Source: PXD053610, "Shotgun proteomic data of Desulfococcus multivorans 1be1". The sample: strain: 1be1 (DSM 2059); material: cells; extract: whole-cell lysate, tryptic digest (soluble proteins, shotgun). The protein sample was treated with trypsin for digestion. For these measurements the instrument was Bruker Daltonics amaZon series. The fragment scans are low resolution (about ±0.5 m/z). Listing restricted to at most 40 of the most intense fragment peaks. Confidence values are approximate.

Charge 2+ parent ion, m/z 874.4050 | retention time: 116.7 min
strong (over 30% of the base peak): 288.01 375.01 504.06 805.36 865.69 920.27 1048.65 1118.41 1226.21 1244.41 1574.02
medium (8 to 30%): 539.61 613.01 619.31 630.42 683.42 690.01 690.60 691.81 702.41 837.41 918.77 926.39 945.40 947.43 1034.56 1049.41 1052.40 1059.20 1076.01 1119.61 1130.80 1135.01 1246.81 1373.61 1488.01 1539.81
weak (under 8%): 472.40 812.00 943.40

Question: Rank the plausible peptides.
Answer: EMNAALAELDADESIR
Reliability: confident, 99%

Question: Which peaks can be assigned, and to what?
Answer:
375.01  b3 or y3
805.36  y7
865.69  prec-H2O++
288.01  y2
1118.41  y10
504.06  y4
1244.41  b12
1373.61  y13
690.01  y6
926.39  b9-NH3
619.31  y5
613.01  b6-NH3
630.42  b6
472.40  b9++
812.00  b8-H2O
943.40  b9